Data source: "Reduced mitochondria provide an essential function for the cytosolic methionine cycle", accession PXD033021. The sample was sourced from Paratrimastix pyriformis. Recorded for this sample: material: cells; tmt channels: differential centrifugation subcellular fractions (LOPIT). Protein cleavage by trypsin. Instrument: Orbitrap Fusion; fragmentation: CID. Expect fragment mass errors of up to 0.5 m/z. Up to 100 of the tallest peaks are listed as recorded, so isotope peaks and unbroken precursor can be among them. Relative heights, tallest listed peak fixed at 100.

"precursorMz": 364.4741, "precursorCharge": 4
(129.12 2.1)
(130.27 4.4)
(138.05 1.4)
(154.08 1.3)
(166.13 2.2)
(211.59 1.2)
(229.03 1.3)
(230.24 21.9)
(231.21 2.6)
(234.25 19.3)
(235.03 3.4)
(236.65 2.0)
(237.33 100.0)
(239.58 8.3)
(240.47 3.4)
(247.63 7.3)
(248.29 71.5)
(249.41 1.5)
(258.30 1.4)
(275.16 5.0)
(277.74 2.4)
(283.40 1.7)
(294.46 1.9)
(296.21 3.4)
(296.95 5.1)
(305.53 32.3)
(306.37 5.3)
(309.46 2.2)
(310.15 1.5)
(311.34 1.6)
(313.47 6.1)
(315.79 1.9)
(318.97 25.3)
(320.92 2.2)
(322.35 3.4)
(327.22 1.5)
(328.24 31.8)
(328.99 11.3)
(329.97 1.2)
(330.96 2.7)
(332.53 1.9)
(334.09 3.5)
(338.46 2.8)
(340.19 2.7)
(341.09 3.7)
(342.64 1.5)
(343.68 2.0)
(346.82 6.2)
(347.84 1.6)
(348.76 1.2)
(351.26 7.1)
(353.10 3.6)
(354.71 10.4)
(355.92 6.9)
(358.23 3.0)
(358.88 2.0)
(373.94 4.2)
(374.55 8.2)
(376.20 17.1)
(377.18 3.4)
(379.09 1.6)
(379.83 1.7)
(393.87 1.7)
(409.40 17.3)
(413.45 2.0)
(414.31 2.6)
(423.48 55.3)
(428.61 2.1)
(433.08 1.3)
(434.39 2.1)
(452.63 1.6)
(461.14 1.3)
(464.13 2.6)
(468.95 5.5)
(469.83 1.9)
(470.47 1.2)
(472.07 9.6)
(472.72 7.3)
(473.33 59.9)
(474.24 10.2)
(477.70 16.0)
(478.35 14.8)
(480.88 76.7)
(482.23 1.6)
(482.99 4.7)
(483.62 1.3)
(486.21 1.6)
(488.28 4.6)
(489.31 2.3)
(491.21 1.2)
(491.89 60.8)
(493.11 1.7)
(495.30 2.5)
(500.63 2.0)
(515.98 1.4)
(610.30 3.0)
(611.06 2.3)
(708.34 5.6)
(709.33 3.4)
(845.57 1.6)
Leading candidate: [TMT6plex]-KHNVHHPK[TMT6plex] - 50%; or K[TMT6plex]HNVHHPK[TMT6plex] - 30%
Positional isomers that this scan does not fully resolve.
Neutral mass: 1453.867 Da
Explained peaks (top candidate): y1 at 376.20; y2 at 473.33; y3 at 610.30; y4(2+) at 374.55; y6(2+) at 480.88; b2 at 495.30; b2(2+) at 248.29; b4 at 708.34; b4(2+) at 354.71; b5(2+) at 423.48; b6(2+) at 491.89; b6(3+) at 328.24; b2-17 at 478.35; b3(2+) or y3(2+) at 305.53; y1 M+1 at 377.18; y2 M+1 at 474.24; b4 M+1 at 709.33